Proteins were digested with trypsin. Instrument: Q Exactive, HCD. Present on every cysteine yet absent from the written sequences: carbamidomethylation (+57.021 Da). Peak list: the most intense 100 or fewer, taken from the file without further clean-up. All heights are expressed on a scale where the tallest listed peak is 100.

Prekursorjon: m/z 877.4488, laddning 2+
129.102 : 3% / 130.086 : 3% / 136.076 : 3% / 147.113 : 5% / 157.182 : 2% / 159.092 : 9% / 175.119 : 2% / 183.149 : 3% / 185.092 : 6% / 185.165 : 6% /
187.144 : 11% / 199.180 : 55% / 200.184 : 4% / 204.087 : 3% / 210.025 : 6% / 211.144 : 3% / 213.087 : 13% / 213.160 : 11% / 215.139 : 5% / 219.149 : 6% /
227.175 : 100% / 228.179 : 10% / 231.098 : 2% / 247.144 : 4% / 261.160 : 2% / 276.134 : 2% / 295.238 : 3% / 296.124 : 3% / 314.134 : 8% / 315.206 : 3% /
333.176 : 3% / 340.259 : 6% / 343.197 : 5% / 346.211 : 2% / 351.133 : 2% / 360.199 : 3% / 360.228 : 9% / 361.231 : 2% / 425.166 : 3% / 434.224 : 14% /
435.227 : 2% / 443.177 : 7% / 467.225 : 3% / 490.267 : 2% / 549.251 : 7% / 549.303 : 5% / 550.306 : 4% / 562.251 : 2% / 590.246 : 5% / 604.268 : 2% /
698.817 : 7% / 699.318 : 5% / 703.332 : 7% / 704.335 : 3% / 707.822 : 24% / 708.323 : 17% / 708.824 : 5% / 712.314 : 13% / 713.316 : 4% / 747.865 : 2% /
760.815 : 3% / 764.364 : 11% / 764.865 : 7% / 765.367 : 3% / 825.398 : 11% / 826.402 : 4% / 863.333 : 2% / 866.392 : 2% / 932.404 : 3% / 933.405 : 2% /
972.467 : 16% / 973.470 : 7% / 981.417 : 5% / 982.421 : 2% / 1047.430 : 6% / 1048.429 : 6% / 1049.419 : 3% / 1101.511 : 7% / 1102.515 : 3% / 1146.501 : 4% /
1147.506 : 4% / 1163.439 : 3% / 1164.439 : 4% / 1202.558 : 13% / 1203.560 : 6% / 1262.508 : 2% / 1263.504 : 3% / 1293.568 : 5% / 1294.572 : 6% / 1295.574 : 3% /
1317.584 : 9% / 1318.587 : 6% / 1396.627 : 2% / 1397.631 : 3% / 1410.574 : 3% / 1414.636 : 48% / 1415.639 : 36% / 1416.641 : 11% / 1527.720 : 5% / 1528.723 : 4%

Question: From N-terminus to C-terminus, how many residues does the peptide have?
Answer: Residue count: 15.

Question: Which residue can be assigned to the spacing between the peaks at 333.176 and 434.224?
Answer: Gap: 101.048 | Match: threonine (T) | Residue mass: 101.048

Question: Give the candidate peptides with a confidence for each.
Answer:
#1 ILLPDTEFLYDTGEK	0.99

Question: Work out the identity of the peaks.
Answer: 227.175 -> b2, 199.180 -> a2, 1414.636 -> y12, 1415.639 -> y12 isotope, 707.822 -> y12^2, 708.323 -> y12^2 isotope, 972.467 -> y8, 434.224 -> y4, 213.087 -> internal PD, 712.314 -> y6, 1202.558 -> y10, 825.398 -> y7, 764.364 -> y13^2, 1416.641 -> y12 2nd isotope, 228.179 -> b2 isotope, 1317.584 -> y11, 314.134 -> internal PDT, 764.865 -> y13^2 isotope, 443.177 -> internal PDTE, 973.470 -> y8 isotope, 698.817 -> y12-H2O^2, 1101.511 -> y9, 549.251 -> y5, 1203.560 -> y10 isotope, 340.259 -> b3, 1318.587 -> y11 isotope, 185.092 -> internal PD-CO, 1527.720 -> y13, 699.318 -> y12-H2O^2 isotope, 708.824 -> y12^2 2nd isotope, 590.246 -> internal PDTEF, 147.113 -> y1, 713.316 -> y6 isotope, 826.402 -> y7 isotope, 1528.723 -> y13 isotope, 200.184 -> a2 isotope, 136.076 -> imm(Y), 183.149 -> internal LP-CO, 333.176 -> y3, 296.124 -> internal PDT-H2O, 130.086 -> y1-NH3, 129.102 -> y1-H2O, 211.144 -> internal LP, 1397.631 -> y12-H2O isotope, 1102.515 -> y9 isotope, 765.367 -> y13^2 2nd isotope, 435.227 -> y4 isotope, 1396.627 -> y12-H2O, 261.160 -> internal FL, 231.098 -> internal TE
Probably mixed in: VLFVFVDNDVEDNAR, charge 2, m/z 876.43; its peaks: 175.119 -> y1, 213.160 -> b2, 360.199 -> y3, 360.228 -> b3, 604.268 -> y5, 703.332 -> y6, 932.404 -> y8, 1047.430 -> y9, 1146.501 -> y10, 1293.568 -> y11